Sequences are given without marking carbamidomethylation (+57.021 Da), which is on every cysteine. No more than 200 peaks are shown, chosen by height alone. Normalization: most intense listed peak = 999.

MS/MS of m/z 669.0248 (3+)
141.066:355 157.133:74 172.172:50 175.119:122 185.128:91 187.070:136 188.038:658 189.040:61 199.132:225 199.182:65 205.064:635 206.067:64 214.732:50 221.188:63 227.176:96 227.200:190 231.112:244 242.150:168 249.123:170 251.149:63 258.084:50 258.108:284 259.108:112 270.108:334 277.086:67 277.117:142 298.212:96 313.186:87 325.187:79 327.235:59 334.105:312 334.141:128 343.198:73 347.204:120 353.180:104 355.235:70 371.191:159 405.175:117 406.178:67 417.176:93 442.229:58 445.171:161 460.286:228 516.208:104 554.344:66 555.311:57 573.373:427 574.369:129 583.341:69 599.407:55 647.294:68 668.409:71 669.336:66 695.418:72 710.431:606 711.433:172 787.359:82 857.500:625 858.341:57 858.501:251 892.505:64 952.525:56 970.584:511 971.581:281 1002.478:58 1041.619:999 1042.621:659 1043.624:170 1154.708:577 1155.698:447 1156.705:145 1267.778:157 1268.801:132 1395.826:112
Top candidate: GM[+15.9949]EFEGAIIALFHLLATR, probability 99%
PTMs: oxidation on M2
Monoisotopic mass: 2004.0503 Da
Precursor mass error: +1.1 ppm
Intensity explained: 71%
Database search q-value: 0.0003
Source protein: Protein transport protein Sec61 subunit alpha isoform 1 (SEC61A1, P61619)
Residues: 206-223
Taxon: Homo sapiens
Order not shown by the fragments: G1-M2, F4-A7, A16-T17
What each peak is: b2-CH4SO 141.066, internal AI-CO 157.133, y1 175.119, internal AI 185.128, internal EG 187.070, internal II-CO 199.182, b2 205.064, b2 isotope 206.067, internal II 227.176, internal GAI 242.150, internal EF-CO 249.123, internal HL 251.149, internal EGA 258.108, internal EF-H2O 259.108, b3-CH4SO 270.108, internal M[+15.9949]E 277.086, internal EF 277.117, internal AII 298.212, b3 334.105, internal FEG 334.141, y3 347.204, internal GAII 355.235, internal EGAI 371.191, internal FEGA 405.175, internal FEGA isotope 406.178, b4-CH4SO 417.176, y4 460.286, y5 573.373, y6 710.431, y6 isotope 711.433, b8-CH4SO 787.359, y7 857.500, y7 isotope 858.501, y8 970.584, y8 isotope 971.581, y9 1041.619, y9 isotope 1042.621, y9 2nd isotope 1043.624, y10 1154.708, y11 1267.778

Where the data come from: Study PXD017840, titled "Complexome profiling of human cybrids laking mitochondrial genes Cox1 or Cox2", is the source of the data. The sample originates from Homo sapiens. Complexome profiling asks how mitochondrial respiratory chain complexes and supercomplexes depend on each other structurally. Experimental condition: run type: fraction series; strain: 143B osteosarcoma-derived cybrid; genotype: lacking mitochondrial MT-CO2 (Cox2); extract: blue-native gel slice, in-gel tryptic digest; fraction: 30. Proteolytic enzyme: trypsin. The mass spectrometer used was Q Exactive, with HCD as the fragmentation method.